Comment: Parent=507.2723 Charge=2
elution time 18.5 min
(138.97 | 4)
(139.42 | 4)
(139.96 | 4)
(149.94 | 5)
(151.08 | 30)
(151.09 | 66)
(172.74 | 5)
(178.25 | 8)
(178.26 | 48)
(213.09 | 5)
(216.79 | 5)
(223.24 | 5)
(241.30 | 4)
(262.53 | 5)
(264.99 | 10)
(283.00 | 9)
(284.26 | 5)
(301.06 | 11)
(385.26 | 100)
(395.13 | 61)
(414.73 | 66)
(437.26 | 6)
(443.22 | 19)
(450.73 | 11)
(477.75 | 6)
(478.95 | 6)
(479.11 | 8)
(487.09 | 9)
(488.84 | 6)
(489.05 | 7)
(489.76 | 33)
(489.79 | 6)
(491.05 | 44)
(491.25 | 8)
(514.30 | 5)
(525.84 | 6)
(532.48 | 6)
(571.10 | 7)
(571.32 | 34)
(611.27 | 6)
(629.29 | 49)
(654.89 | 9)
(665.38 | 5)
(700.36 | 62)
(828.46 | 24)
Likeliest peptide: GQKEGEPRI - high
Mods: none | Monoisotopic mass: 1012.5302 Da | Bond coverage: 5 of 8 | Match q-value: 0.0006
Peak identities: {"385.26": "y3", "514.30": "y4", "571.32": "y5", "700.36": "y6", "828.46": "y7", "414.73": "y7²⁺", "443.22": "b4", "629.29": "b6", "611.27": "b6-H2O"}

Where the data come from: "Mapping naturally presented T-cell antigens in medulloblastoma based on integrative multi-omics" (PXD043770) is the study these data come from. organism=Homo sapiens. The sample: material: brain tumor tissue; clinical group: medulloblastoma; extract: HLA class I immunoprecipitation (W6/32). Sample preparation did not include digestion with a protease. Instrument and fragmentation method: Orbitrap Fusion Lumos, CID.